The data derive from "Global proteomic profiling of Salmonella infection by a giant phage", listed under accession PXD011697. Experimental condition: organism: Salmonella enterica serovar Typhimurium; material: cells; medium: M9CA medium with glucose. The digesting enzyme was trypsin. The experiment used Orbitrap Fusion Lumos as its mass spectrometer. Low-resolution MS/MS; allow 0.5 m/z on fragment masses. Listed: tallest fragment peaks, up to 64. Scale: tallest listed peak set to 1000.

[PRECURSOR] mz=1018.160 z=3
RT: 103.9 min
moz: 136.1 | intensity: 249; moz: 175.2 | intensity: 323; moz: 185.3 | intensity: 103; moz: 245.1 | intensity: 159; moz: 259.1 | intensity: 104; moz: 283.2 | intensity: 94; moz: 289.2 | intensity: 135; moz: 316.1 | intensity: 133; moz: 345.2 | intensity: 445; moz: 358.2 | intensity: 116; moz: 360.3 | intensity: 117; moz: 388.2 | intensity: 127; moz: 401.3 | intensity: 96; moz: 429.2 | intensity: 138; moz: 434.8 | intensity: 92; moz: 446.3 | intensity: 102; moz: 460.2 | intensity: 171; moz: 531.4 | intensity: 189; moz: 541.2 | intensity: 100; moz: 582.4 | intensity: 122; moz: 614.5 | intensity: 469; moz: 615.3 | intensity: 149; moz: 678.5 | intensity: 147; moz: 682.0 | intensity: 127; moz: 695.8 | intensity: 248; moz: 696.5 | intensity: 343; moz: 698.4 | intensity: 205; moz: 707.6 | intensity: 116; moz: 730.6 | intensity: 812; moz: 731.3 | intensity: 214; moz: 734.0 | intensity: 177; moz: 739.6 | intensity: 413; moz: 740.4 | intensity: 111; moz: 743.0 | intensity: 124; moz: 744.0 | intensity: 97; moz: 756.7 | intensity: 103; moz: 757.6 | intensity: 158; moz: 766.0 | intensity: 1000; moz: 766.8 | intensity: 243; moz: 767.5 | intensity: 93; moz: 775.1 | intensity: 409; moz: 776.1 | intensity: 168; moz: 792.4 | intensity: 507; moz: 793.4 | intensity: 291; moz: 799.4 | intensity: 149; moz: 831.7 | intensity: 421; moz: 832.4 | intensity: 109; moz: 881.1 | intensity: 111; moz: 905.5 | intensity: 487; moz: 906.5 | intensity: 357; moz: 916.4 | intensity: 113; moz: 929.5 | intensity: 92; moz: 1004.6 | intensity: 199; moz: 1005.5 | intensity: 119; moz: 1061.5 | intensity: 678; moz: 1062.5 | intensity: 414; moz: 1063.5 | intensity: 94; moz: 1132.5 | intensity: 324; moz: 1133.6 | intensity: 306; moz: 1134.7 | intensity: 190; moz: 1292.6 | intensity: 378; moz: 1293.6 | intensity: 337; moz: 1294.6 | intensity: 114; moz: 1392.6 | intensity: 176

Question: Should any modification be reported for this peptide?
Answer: Yes, report oxidation on M1, oxidation on M5 and carbamidomethylation on C18.

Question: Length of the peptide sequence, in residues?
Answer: Residues: 29.

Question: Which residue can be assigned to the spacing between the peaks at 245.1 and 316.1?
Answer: Gap 71.0: alanine (A), residue mass 71.0.

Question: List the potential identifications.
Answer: M[Oxidation]PALM[Oxidation]AGHSLGEYSALVC[Carbamidomethyl]AGVINFADAVR (near certain, 99%)

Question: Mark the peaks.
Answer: 136.1 Imm-Y, 175.2 y1+, 245.1 b2+, 316.1 b3+, 345.2 y3+, 401.3 a4+, 429.2 b4+, 460.2 y4+, 531.4 y5+, 614.5 b12++, 678.5 y6+, 695.8 b13++, 730.6 b14-H2O++, 739.6 b14++, 766.0 b15-H2O++, 775.1 b15++, 792.4 y7+, 793.4 y7+ M+1, 831.7 b16++, 881.1 b17++, 905.5 y8+, 906.5 y8+ M+1, 1004.6 y9+, 1005.5 y9+ M+1, 1061.5 y10+, 1062.5 y10+ M+1, 1132.5 y11+, 1292.6 y12+, 1293.6 y12+ M+1

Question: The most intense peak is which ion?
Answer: The ion b15-H2O++ accounts for m/z 766.0: the first 15 residues (MPALMAGHSLGEYSA), charge 2+ after loss of water.

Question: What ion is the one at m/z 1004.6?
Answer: m/z 1004.6 is y9+: the last 9 residues (VINFADAVR), charge 1+.

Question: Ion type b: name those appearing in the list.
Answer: b2, b3, b4, b12, b13, b14, b15, b16 and b17.

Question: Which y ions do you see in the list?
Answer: y1, y3, y4, y5, y6, y7, y8, y9, y10, y11 and y12.